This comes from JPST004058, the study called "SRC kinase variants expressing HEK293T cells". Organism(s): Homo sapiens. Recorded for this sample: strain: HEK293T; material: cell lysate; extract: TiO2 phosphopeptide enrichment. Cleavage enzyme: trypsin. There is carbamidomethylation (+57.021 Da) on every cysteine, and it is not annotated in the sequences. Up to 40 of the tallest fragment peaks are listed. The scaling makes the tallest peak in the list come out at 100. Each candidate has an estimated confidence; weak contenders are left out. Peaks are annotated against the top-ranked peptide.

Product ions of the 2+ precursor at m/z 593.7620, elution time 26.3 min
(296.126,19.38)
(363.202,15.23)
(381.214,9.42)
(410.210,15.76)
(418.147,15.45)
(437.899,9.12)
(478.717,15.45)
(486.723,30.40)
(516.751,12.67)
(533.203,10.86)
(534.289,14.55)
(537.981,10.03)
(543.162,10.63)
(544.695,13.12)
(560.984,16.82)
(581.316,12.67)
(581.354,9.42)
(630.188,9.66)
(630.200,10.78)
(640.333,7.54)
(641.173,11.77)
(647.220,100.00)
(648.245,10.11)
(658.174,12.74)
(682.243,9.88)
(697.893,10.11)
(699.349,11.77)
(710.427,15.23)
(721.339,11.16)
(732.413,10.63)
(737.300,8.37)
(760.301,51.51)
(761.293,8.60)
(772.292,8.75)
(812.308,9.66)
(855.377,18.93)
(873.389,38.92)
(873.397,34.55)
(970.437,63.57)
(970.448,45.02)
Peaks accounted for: 418.147 (y2) | 647.220 (y4) | 760.301 (y5) | 873.389 (y6) | 970.437 (y7) | 630.188 (y4-17) | 855.377 (y6-18) | 296.126 (b3-18)
Match: ESPLLNDY(+79.97)R [0.99]
Modifications: phosphorylation on Y8; Calculated monoisotopic mass: 1185.5067 Da; Explained intensity: 42%; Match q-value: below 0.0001; Measured neutral mass: 1185.509 Da; Order not fixed by the main ion series: E1-S2, N6-D7, Y8-R9